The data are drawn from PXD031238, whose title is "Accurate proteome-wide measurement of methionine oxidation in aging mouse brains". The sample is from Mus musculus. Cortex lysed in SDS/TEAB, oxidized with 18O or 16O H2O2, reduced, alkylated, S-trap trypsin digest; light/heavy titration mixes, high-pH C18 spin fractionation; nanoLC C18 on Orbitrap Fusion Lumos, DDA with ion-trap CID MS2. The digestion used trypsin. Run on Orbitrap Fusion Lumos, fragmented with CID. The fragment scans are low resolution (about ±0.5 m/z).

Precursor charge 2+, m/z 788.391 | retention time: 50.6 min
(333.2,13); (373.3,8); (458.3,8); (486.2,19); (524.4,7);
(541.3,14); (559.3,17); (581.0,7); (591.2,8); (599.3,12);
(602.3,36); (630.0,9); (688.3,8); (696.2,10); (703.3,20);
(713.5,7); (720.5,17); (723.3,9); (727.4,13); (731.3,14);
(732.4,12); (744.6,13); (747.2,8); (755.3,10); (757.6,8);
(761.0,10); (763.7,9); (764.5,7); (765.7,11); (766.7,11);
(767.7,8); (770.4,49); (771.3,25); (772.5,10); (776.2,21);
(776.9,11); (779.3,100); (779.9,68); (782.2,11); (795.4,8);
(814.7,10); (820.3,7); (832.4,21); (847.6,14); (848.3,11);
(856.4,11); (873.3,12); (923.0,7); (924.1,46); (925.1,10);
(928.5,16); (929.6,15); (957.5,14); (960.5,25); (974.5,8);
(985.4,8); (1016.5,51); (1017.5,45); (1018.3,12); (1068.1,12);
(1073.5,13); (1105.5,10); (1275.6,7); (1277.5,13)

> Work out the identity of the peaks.
602.3  y6
703.3  y7
832.4  y8
960.5  y9
1073.5  y10
696.2  y13^2
974.5  b9
373.3  b4-NH3
486.2  b5-NH3
599.3  b6-NH3
727.4  b7-NH3
856.4  b8-NH3
957.5  b9-NH3
333.2  y3 or b3
779.3  precursor-H2O^2

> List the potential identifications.
QGFGLLQETPGDGTR, 99%

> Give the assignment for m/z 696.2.
m/z: 696.2 | Ion: y13^2 | Description: the last 13 residues (FGLLQETPGDGTR), charge 2+

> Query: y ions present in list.
y6, y7, y8, y9, y10 and y13.